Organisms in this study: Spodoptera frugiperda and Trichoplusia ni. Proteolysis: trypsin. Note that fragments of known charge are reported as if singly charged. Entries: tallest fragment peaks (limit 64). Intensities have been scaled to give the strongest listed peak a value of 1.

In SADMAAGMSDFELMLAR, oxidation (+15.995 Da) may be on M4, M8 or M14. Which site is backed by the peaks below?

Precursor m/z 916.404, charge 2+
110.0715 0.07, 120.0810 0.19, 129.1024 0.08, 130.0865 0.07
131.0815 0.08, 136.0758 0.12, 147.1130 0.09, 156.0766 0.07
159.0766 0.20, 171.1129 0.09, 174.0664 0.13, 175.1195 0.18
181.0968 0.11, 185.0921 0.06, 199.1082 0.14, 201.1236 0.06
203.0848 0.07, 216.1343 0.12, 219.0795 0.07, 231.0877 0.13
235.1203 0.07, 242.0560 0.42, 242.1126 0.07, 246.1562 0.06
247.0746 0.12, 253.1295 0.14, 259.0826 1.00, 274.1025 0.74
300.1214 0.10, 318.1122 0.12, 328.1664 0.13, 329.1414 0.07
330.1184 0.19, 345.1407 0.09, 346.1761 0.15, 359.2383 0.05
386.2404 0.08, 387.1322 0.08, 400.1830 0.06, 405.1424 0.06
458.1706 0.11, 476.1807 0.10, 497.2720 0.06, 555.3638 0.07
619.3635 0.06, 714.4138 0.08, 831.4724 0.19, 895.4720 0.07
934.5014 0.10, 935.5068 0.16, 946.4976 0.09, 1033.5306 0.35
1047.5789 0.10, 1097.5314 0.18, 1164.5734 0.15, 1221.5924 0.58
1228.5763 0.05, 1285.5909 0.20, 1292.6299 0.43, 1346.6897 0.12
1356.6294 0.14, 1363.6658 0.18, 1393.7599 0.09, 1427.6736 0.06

M14 accounts for y5 at 619.3635, y7 at 895.4720 and y9 at 1097.5314, which M8 cannot do. When tested against y9 at 1097.5314, y11 at 1285.5909 and y12 at 1356.6294, the placement at M14 holds and the placement at M4 does not. M14 carries the modification: SADMAAGMSDFELM(ox)LAR.

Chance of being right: 99%
Fragment ions: 175.1195 is y1; 246.1562 is y2; 359.2383 is y3; 619.3635 is y5; 895.4720 is y7; 1097.5314 is y9; 1228.5763 is y10; 1285.5909 is y11; 1356.6294 is y12; 1427.6736 is y13; 159.0766 is b2; 274.1025 is b3; 405.1424 is b4; 476.1807 is b5; 555.3638 is y5-CH4SO; 831.4724 is y7-CH4SO; 946.4976 is y8-CH4SO; 1033.5306 is y9-CH4SO; 1164.5734 is y10-CH4SO; 1221.5924 is y11-CH4SO; 1292.6299 is y12-CH4SO; 1363.6658 is y13-CH4SO; 387.1322 is b4-H2O; 458.1706 is b5-H2O; 131.0815 is a2; 318.1122 is internal-ADM; 120.0810 is imm F